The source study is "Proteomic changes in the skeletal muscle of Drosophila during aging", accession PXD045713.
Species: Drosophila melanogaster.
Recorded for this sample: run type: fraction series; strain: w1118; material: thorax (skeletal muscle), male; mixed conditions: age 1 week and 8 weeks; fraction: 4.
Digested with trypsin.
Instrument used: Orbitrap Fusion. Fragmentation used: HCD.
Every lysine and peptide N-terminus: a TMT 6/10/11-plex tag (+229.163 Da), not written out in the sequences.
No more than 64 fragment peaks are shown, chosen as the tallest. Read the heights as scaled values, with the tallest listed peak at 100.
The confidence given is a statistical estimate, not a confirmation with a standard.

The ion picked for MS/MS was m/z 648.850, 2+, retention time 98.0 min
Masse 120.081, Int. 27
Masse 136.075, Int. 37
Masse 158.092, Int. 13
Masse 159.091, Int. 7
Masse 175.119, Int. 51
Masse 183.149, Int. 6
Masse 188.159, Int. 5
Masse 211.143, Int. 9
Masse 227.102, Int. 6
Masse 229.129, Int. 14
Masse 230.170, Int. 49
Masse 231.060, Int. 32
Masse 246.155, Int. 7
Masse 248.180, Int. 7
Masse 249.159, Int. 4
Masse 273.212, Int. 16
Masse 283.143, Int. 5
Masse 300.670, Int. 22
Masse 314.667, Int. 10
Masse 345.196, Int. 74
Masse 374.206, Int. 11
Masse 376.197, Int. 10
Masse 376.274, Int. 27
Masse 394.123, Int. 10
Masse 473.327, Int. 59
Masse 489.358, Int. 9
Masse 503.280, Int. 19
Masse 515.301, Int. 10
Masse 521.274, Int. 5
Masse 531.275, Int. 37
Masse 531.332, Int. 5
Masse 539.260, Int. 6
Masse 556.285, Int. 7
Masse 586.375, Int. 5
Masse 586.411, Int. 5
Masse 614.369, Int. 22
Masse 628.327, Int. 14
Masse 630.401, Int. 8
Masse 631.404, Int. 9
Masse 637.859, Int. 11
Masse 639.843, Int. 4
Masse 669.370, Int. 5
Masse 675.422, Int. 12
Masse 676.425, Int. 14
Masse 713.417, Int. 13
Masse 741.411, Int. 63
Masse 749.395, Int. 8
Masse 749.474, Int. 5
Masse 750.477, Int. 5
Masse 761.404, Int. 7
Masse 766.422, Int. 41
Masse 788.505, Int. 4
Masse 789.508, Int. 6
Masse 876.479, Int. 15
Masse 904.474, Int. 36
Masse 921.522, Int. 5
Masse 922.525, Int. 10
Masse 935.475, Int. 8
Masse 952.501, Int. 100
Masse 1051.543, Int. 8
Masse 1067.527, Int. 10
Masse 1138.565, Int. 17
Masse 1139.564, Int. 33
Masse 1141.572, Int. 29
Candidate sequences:
1. DWPLYFAR (99%)
Modifications: only the fixed ones; Molecular formula: C61[13C]4H90N13[15N]O14; Theoretical neutral mass: 1295.6865 Da; Share of listed intensity explained: 61%; Bonds covered: 7 of 7; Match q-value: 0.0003; Precursor neutral mass: 1295.685 Da; Order not shown by the fragments: none
What each peak is:
120.081 → immonium F
136.075 → immonium Y
158.092 → y1-NH3
159.091 → immonium W
175.119 → y1
183.149 → internal PL-CO
211.143 → internal PL
229.129 → y2-NH3
230.170 → whole tag
246.155 → y2
345.196 → b1
374.206 → internal PLY
376.197 → y3-NH3
503.280 → a2
521.274 → internal PLYF
531.275 → b2
539.260 → y4-NH3
556.285 → y4
628.327 → b3
639.843 → p-H2O++
669.370 → y5
713.417 → a4
741.411 → b4
749.395 → y6-NH3
766.422 → y6
876.479 → a5
904.474 → b5
935.475 → y7-NH3
952.501 → y7
1051.543 → b6